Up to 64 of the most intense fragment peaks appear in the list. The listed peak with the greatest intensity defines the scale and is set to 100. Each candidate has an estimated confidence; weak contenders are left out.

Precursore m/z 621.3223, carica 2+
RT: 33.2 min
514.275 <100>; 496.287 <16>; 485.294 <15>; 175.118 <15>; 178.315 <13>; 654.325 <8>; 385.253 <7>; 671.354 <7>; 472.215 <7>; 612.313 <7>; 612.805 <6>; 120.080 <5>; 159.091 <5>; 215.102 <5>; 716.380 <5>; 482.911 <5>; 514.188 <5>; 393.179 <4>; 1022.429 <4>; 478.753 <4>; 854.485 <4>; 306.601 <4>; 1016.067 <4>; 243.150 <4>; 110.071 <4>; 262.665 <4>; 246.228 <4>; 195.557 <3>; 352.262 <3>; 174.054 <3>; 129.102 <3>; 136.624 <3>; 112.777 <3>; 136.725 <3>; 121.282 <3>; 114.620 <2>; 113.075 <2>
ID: VDAWVGEPGRR
P(correct): 0.99
Modified residues: none
Theoretical neutral mass: 1240.6313 Da
Share of listed intensity explained: 59%
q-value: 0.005
Precursor neutral mass: 1240.630 Da
Order not fixed by the main ion series: V1-D2, G6-E7, P8-R10
Fragment ions: 159.091 -> immonium W; 175.118 -> y1; 215.102 -> b2; 472.215 -> b4; 478.753 -> y8++; 485.294 -> y4; 514.275 -> y9++; 612.313 -> precursor-H2O++; 612.805 -> precursor-NH3++; 654.325 -> y6-NH3; 671.354 -> y6

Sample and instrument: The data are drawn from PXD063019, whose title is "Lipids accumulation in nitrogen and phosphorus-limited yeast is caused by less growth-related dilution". Species listed for the study: Yarrowia lipolytica and Rhodotorula toruloides. Cleaved with trypsin. Which fragmentation method? HCD.